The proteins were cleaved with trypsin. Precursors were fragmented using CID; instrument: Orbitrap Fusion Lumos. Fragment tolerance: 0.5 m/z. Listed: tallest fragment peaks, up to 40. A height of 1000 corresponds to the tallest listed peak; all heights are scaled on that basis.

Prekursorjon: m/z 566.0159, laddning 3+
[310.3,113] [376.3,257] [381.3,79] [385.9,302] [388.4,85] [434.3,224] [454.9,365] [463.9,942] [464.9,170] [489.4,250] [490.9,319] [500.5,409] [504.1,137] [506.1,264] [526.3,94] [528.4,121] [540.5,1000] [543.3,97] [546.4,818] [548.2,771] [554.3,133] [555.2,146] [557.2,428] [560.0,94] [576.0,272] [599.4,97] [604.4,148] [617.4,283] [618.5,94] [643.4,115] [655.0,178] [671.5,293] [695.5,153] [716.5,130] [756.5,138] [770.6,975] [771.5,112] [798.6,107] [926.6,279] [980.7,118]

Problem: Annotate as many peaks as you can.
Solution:
- y3, 388.4
- y4, 489.4
- y5, 546.4
- y6, 617.4
- y7, 716.5
- y9, 926.6
- y9++, 463.9
- b3, 543.3
- b4, 671.5
- b5, 770.6
- b5++, 385.9
- b7, 980.7
- b7++, 490.9
- b8++, 540.5
- b9++, 576.0
- b10++, 604.4
- b11++, 655.0
- y5-H2O, 528.4
- y6-H2O, 599.4
- b12-H2O++, 695.5
- y6 iso1, 618.5
- b5 iso1, 771.5

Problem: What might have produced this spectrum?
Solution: [TMT6plex]-SLLQVPLVAGTVNR
P(correct): 0.99
Lower-ranked matches: none close